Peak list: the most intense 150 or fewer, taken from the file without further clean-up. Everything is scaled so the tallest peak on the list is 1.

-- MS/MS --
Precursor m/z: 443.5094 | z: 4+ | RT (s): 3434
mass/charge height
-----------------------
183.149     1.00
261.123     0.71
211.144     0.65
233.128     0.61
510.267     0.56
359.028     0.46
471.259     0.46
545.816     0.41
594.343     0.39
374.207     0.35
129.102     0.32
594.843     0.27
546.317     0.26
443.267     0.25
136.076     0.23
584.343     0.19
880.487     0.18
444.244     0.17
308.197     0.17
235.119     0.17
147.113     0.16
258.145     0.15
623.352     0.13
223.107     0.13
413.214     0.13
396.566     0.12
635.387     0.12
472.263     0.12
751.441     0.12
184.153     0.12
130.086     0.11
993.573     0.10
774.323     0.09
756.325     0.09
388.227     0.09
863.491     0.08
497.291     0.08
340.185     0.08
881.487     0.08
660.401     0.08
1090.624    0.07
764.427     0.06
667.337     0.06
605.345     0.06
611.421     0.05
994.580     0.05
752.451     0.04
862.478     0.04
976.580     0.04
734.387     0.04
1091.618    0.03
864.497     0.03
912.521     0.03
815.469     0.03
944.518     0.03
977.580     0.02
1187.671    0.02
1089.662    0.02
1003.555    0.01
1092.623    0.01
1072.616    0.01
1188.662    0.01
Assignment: PIPYLPPLEKLPHEK, probability 99%
Mods: none
Calculated monoisotopic mass: 1770.0080 Da
Precursor error: +0.3 ppm
Backbone bonds with an ion: 12 of 14
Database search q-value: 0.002
Measured neutral mass: 1770.008 Da
Ion assignments: 129.102 y1-H2O, 130.086 y1-NH3, 136.076 imm. Y, 147.113 y1, 183.149 a2, 184.153 a2 M+1, 211.144 b2, 233.128 internal PY-CO, 235.119 internal PH, 258.145 y2-H2O, 261.123 internal PY, 308.197 b3, 340.185 internal PLE, 374.207 internal IPY, 396.566 y10 3+, 413.214 y3, 443.267 a4, 471.259 b4, 472.263 b4 M+1, 497.291 y8 2+, 510.267 y4, 545.816 y9 2+, 546.317 y9 2+ M+1, 584.343 b5, 594.343 y10 2+, 594.843 y10 2+ M+1, 605.345 y5-H2O, 623.352 y5, 751.441 y6, 862.478 y7-H2O, 880.487 y7, 881.487 y7 M+1, 993.573 y8, 994.580 y8 M+1, 1072.616 y9-H2O, 1090.624 y9, 1187.671 y10

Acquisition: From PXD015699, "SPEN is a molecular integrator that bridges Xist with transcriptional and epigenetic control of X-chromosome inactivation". Sampled organism(s): Mus musculus. Recorded for this sample: material: nuclear extract; extract: GFP-trap immunoprecipitate. The proteins were cleaved with trypsin. Data were collected with HCD fragmentation on Q Exactive HF-X.